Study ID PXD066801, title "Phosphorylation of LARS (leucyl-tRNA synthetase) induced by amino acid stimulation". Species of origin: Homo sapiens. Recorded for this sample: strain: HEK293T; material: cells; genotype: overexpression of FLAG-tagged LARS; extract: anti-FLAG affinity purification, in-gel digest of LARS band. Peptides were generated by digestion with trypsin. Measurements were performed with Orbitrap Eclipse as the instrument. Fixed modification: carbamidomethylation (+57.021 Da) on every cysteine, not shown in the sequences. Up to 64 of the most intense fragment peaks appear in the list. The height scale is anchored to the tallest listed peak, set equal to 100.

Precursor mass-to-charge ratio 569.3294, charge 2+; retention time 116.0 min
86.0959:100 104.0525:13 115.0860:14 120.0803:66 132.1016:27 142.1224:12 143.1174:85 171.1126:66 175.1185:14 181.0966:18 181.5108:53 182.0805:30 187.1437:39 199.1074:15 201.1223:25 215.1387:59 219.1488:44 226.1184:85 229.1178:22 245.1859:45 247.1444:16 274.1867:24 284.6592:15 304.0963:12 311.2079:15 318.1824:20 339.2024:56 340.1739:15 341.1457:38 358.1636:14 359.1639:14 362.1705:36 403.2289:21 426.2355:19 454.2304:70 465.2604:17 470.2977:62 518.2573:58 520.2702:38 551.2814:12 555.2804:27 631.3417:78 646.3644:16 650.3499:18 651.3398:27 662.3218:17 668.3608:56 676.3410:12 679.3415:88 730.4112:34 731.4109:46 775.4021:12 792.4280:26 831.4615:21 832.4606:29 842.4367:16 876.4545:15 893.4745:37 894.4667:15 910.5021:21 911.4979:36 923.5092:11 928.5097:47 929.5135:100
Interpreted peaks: y(1) +L = 132.10, y(2) +I = 245.19, y(4) +PQ = 470.30, b(2) +IT = 215.14, b(5) +PEN = 555.28, b(6) +L = 668.36, b(8) +PQ = 893.47, b(6)-18 = 650.35, b(6)-17 = 651.34, b(8)-17 = 876.45, a(2) = 187.14, internal LPQ = 339.20, internal PEN = 341.15, internal PENL = 454.23, internal PENLP = 551.28, internal PENLPQ = 679.34, imm L/I = 86.10
Proposed sequence: ITPENLPQIL
Conf.: high
Modifications: none; Monoisotopic mass: 1136.6441 Da; Error: +0.1 ppm; Cleavages seen: 5 of 9; Protein: Matrin-3 (MATR3, P43243); Protein positions: 133-142